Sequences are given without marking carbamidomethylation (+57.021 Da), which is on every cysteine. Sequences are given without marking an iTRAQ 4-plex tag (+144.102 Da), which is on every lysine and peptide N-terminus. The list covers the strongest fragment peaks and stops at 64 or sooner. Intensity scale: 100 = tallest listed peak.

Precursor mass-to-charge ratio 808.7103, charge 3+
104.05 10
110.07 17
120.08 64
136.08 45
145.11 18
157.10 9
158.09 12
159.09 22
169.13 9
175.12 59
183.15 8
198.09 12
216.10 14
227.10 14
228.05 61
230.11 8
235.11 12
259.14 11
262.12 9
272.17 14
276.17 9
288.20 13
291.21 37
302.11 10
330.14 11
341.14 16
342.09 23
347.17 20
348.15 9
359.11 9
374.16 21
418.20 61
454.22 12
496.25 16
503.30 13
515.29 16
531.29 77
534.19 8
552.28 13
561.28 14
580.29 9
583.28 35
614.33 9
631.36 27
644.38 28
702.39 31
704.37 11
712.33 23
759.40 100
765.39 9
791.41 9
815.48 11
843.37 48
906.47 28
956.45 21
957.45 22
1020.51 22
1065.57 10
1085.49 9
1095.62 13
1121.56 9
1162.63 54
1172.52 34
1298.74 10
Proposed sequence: SDAILDFNTMSEIMESGYTR
Conf.: confident, 99%
Formula: C100[13C]3H162N25[15N]O37S2
Calculated monoisotopic mass: 2423.1107 Da
Precursor mass error: -0.7 ppm
From protein: Metal transporter CNNM4 (Cnnm4, Q69ZF7)
Organism: Mus musculus
Residues the ladder does not order: S1-D2, G17-Y18
Matched peaks:
immonium M: 104.05
immonium F: 120.08
immonium Y: 136.08
tag ion: 145.11
y1-17: 158.09
y1: 175.12
internal NT-18: 198.09
internal NT: 216.10
y2-17: 259.14
internal FN: 262.12
y2: 276.17
b2: 347.17
y6-17^2: 348.15
b3: 418.20
y4: 496.25
a4: 503.30
b4: 531.29
y5: 583.28
b5: 644.38
y6: 712.33
b6: 759.40
y7: 843.37
b7: 906.47
y8: 956.45
y8 13C: 957.45
b8: 1020.51
y9: 1085.49
b9: 1121.56
y10: 1172.52

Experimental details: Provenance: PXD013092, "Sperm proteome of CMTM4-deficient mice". Organism(s): Mus musculus. Recorded for this sample: material: sperm; itraq mix: Cmtm4 knockout and wild type. Digestion enzyme: trypsin. Analysis was carried out on Q Exactive.